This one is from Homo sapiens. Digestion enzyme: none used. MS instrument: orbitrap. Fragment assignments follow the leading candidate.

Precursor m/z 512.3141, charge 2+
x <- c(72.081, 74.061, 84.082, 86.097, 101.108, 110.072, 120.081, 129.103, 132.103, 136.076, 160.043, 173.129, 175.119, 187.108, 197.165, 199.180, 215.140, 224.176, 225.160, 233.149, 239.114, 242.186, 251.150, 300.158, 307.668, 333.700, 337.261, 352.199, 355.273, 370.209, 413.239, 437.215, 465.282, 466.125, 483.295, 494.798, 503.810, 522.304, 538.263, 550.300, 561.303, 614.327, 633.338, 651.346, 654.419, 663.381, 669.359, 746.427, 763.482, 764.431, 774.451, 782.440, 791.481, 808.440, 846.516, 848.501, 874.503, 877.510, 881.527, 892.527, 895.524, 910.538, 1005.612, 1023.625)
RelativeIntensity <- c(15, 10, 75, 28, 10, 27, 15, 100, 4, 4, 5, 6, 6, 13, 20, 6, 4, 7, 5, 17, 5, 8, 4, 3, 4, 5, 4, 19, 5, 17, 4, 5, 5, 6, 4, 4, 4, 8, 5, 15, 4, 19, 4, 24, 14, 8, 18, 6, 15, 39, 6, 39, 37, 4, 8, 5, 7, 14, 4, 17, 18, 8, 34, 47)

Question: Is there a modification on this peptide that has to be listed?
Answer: No, nothing to report.

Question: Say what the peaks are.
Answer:
84.082 → immonium K-NH3
1023.625 → precursor
764.431 → y7-H2O
782.440 → y7
791.481 → b7
86.097 → immonium L/I
110.072 → immonium H
651.346 → y6-H2O
352.199 → y3-H2O
895.524 → y8
669.359 → y6
892.527 → b8
370.209 → y3
233.149 → y2
763.482 → a7
877.510 → y8-H2O
654.419 → b6
74.061 → immonium T
101.108 → a1
242.186 → b2
874.503 → b8-H2O
224.176 → b2-H2O
774.451 → b7-NH3
225.160 → b2-NH3
465.282 → y4-H2O
437.215 → internal-GELH
239.114 → internal-HT
355.273 → b3
251.150 → internal-LH
483.295 → y4
503.810 → precursor-NH3++
337.261 → b3-H2O
413.239 → internal-LLGE
215.140 → y2-H2O
132.103 → y1
300.158 → internal-LGE

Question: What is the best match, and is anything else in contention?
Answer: KLLGELHTL - confident

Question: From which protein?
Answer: Pericentriolar material 1 protein (PCM1, Q15154), residues 412 to 420.